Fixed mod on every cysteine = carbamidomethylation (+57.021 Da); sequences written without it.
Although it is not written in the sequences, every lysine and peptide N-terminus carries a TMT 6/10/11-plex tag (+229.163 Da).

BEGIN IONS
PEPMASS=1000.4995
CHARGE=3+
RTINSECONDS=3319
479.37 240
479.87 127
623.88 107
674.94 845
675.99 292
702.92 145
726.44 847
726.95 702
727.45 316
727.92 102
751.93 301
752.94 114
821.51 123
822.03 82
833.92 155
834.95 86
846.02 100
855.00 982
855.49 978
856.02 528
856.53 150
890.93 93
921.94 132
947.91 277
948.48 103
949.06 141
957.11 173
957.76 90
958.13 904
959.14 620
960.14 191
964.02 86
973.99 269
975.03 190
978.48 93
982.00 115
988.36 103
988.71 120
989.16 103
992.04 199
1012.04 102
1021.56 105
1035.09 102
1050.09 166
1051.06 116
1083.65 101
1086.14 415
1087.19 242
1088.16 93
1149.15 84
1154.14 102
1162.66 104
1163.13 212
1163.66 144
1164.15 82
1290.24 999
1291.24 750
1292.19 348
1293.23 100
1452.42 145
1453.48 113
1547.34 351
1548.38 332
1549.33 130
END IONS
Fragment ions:
674.94 → y4
958.13 → y7
479.37 → y7²⁺
1086.14 → y9
1452.42 → y13
726.44 → y13²⁺
855.00 → y16²⁺
947.91 → y18²⁺
1083.65 → y21²⁺
1149.15 → y22²⁺
702.92 → b5
833.92 → b6
890.93 → b7
992.04 → b8
1290.24 → b11
1547.34 → b14
957.11 → b18²⁺
1021.56 → b20²⁺
1163.13 → b23²⁺
821.51 → b15-H2O²⁺
675.99 → y4+i
834.95 → b6+i
959.14 → y7+i
1291.24 → b11+i
1453.48 → y13+i
1548.38 → b14+i
Proposed sequence: GEMGVMGTP[Oxidation]GQP[Oxidation]GSP[Oxidation]GPVGAP[Oxidation]GLP[Oxidation]GEK (prob. 35%)
Measured neutral mass: 2998.477 Da

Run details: Taxon: Homo sapiens. Experimental condition: material: lens capsule; fraction: 17% acetonitrile elution step. For digestion, trypsin was used. The mass spectrometer used was Orbitrap Fusion, with CID as the fragmentation method. Expect fragment mass errors of up to 0.5 m/z.